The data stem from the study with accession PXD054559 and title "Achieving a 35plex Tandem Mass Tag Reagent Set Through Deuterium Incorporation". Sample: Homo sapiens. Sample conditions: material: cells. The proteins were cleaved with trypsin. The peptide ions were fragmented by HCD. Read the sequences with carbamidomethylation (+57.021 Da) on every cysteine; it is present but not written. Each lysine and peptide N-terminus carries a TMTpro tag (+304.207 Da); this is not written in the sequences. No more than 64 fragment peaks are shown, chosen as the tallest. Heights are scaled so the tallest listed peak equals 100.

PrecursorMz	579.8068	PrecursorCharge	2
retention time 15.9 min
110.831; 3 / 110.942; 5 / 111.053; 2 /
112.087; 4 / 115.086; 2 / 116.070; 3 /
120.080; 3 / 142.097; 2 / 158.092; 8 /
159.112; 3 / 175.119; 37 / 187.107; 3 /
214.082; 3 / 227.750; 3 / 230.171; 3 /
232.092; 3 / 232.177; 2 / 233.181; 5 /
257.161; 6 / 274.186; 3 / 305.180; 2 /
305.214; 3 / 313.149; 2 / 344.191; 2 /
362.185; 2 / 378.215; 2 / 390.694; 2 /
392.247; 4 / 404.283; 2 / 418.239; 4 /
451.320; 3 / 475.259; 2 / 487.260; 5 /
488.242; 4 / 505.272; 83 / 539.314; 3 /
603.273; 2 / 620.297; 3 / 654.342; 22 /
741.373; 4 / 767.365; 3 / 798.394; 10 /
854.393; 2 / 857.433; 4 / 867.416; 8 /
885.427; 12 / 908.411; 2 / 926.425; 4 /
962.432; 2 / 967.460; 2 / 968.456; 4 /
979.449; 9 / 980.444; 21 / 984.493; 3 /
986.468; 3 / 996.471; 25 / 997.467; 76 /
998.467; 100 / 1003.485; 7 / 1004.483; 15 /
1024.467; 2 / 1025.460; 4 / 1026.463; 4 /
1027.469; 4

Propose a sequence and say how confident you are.
SFDSGSVR
ID confidence: secure, 99%
Could also be: -

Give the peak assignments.
y5 (505.27) | y1 (175.12) | b3 (654.34) | b6 (885.43) | b5 (798.39) | y1-NH3 (158.09) | b6-H2O (867.42) | y2-NH3 (257.16) | y5-H2O (487.26) | a6 (857.43) | b1 (392.25) | b4 (741.37) | y4 (418.24) | y5-NH3 (488.24) | imm(R-NH3) (112.09) | y2 (274.19) | y6 (620.30) | tag ion (305.21) | y7 (767.37) | internal SGS-H2O (214.08) | b2 (539.31) | imm(F) (120.08) | internal SGS (232.09) | b7 (984.49) | y6-NH3 (603.27) | y3-NH3 (344.19)

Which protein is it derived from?
Interferon regulatory factor 6 (IRF6, O14896), residues 413 to 420.